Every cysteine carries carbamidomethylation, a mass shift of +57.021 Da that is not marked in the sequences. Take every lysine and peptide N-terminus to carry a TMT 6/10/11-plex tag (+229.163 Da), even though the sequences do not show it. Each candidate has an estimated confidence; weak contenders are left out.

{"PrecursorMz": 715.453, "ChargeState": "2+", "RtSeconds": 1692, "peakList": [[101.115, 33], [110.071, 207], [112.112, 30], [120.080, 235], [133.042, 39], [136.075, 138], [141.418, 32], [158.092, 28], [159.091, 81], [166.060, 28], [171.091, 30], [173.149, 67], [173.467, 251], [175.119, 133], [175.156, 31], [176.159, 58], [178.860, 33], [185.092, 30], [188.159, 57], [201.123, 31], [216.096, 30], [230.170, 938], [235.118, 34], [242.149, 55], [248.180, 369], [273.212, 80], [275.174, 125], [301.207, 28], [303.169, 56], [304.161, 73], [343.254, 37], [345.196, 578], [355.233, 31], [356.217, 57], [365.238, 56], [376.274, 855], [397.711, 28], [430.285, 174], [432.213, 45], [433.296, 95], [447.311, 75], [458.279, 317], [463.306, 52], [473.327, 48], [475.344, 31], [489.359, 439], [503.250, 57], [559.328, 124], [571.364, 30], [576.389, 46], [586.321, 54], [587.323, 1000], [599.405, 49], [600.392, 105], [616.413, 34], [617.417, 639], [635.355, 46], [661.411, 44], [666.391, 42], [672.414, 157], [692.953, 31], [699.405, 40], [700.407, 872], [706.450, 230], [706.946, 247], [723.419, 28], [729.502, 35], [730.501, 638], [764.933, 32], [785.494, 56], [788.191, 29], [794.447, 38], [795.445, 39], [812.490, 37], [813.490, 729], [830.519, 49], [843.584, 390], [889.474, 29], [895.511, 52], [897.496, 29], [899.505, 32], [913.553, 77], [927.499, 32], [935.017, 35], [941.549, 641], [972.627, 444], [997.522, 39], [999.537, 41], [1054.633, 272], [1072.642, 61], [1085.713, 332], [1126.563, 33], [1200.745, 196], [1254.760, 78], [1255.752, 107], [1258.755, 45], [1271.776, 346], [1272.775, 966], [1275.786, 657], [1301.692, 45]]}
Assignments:
y_1+: 376.274
y_2+: 489.359
y_3+: 617.417
y_4+: 730.501
y_5+: 843.584
y_6+: 972.627
y_7+: 1085.713
b_1+: 345.196
b_2+: 458.279
b_3+: 587.323
b_4+: 700.407
b_5+: 813.490
b_6+: 941.549
b_7+: 1054.633
y_3-H2O+: 599.405
y_3-NH3+: 600.392
a_2+: 430.285
a_3+: 559.328
a_4+: 672.414
a_5+: 785.494
a_6+: 913.553
p-H2O++: 706.450
p-NH3++: 706.946
int IQ: 242.149
int IIQ: 355.233
int IEI: 356.217
intact tag: 230.170
Best match: DIEIIQLK
Est. probability: 99%
PTMs: only the fixed ones
Backbone bonds with an ion: 7 of 7
Protein match: Kinetochore protein SPC25 (CTHT_0002500, G0RZC7)
Residues: 82-89
Order not fixed by the main ion series: none

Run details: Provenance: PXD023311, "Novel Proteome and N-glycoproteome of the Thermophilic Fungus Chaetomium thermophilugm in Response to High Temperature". Sample organism: Thermochaetoides thermophila. Sample details: strain: CGMCC 3.17990; material: mycelium; medium: CCM medium; time: 3 days growth; temperature: 30, 50 and 55 °C mixed in one TMT set; fraction: 4. The digest was prepared with trypsin. The mass spectrometer used was Q Exactive Plus, with HCD as the fragmentation method.